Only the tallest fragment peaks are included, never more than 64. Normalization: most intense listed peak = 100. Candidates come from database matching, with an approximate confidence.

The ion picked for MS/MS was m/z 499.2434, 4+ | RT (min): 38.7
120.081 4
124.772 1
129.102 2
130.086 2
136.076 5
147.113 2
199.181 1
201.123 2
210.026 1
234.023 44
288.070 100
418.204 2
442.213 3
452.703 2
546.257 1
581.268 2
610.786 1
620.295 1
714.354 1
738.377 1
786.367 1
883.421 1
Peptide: LTHHMPLFYC[+57.0215]LYENR
ID confidence: 0.60
Alternatives: another sequence or form (confidence 0.40)
Matched peaks: 120.081 [imm F], 136.076 [imm Y], 418.204 [y_3], 581.268 [y_4], 620.295 [b_5]

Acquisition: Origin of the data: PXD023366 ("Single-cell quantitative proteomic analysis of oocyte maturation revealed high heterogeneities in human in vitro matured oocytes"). Species sampled: Homo sapiens. Experimental condition: material: oocyte (single cell); time: germinal vesicle stage; treatment: none (immature). Protease: trypsin. These are HCD spectra acquired on Q Exactive HF.